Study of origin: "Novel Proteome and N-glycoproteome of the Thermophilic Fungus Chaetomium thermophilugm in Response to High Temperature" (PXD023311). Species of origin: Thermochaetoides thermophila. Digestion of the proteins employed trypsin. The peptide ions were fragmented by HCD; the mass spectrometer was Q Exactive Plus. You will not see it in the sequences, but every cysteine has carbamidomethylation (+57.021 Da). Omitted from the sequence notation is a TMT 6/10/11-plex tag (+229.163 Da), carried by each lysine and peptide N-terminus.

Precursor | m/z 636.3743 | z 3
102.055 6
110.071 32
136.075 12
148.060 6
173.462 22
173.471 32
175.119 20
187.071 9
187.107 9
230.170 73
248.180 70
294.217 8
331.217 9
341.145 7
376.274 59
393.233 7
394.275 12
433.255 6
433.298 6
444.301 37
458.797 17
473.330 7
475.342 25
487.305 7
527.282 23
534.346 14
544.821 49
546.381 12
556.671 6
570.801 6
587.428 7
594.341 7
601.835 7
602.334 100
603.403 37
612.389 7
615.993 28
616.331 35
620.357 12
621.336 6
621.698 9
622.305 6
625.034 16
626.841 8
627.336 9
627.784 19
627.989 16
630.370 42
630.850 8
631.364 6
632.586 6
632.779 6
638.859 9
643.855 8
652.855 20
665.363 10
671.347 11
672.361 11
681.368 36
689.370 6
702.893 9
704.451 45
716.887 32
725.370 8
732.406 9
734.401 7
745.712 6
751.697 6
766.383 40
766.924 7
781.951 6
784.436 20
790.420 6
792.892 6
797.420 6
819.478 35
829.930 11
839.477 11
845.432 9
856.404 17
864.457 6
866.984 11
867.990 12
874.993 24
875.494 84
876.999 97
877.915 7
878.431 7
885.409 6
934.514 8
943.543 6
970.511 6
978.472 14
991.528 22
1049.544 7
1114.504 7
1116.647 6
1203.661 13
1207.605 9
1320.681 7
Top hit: KLSEGDDTGAVK (0.99)
Modifications: only the fixed ones | Monoisotopic mass: 1906.0980 Da | Error: +1.6 ppm | Bond coverage: 11 of 11 | Protein: GTPase-activator protein for rho-like GTPases-like protein (CTHT_0057270, G0SCH7) | Organism: Chaetomium thermophilum | Measured neutral mass: 1906.101 Da
Peak assignments:
- 602.334: b7++
- 230.170: tag ion
- 376.274: y1
- 544.821: b6++
- 704.451: y5
- 630.370: parent-H2O+++
- 603.403: y4
- 681.368: b9++
- 819.478: y6
- 716.887: b10++
- 475.342: y2
- 991.528: y8
- 652.855: b8++
- 458.797: b4++
- 1203.661: b7
- 394.275: b3++
- 546.381: y3
- 672.361: b9-H2O++
- 1207.605: y10
- 934.514: y7
- 643.855: b8-H2O++
- 294.217: b1++
- 487.305: b5++
- 587.428: b1
- 1320.681: y11
- 102.055: immonium E